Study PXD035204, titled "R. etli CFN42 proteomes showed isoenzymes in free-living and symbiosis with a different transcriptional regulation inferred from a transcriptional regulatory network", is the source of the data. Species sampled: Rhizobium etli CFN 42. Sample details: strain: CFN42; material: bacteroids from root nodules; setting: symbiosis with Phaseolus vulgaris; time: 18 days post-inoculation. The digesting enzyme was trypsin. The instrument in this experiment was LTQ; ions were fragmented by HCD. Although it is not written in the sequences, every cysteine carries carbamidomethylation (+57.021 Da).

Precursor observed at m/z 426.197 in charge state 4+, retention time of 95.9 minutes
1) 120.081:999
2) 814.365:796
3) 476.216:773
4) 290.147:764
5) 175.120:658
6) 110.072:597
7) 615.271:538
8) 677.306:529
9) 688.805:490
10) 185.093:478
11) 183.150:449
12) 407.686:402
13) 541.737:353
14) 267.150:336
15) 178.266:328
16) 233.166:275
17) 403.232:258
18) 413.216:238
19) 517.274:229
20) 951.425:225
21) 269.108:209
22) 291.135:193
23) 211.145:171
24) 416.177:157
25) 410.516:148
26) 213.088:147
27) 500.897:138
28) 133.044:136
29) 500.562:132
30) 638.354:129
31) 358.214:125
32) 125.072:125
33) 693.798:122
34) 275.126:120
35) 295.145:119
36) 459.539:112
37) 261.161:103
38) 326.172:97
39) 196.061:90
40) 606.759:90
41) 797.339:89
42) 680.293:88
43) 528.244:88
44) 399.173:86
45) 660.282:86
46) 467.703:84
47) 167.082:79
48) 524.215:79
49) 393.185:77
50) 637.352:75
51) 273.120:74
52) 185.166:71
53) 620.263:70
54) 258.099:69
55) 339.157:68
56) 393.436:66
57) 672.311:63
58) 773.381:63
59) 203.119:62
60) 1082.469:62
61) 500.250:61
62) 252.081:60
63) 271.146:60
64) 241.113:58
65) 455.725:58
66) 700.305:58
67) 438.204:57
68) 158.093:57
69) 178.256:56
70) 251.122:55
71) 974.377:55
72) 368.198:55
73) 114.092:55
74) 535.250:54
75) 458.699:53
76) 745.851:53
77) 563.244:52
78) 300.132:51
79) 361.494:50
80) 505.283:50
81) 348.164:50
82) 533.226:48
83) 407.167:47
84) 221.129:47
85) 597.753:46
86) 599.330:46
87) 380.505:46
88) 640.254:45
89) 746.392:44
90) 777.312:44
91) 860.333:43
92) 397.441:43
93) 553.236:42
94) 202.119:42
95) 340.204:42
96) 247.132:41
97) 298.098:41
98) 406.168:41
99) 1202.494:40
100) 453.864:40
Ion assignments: y1+ (175.120) | y2+ (290.147) | y3+ (403.232) | y3++ (202.119) | y4+ (517.274) | y5+ (677.306) | y5++ (339.157) | y6+ (814.365) | y6++ (407.686) | y7+ (951.425) | y7++ (476.216) | y8+ (1082.469) | y8++ (541.737) | y8+++ (361.494) | y9++ (615.271) | y9+++ (410.516) | y10++ (688.805) | y10+++ (459.539) | y12++++ (397.441) | b2+ (213.088) | b3+ (326.172) | y1-NH3+ (158.093) | y2-NH3+ (273.120) | y4-NH3+ (500.250) | y5-NH3+ (660.282) | y6-NH3+ (797.339) | y6-NH3++ (399.173) | y7-NH3++ (467.703) | y8-NH3++ (533.226) | y9-NH3++ (606.759) | y10-NH3++ (680.293) | a2+ (185.093) | PI-CO internal (183.150) | PI internal (211.145) | IF-CO internal (233.166) | MH-CO internal (241.113) | HH-CO internal (247.132) | IF internal (261.161) | FF-CO internal (267.150) | MH internal (269.108) | HH internal (275.126) | FF internal (295.145) | HC internal (298.098) | PIF internal (358.214) | MHH internal (406.168) | FMH internal (416.177) | PIFF internal (505.283) | FMHH internal (553.236) | FFMH internal (563.244) | PIFFMH internal (773.381) | imm(H) (110.072) | imm(F) (120.081) | imm(C(cam)) (133.044)
Sequence: DPIFFMHHCNIDR 99%
Formula: C75H108N22O20S2
Calculated monoisotopic mass: 1700.7552 Da
Share of listed intensity explained: 77%
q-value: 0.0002
Protein match: Monophenol monooxygenase protein (RHE_PD00076, Q8KIL0)
Measured neutral mass: 1700.759 Da
Order not fixed by the main ion series: none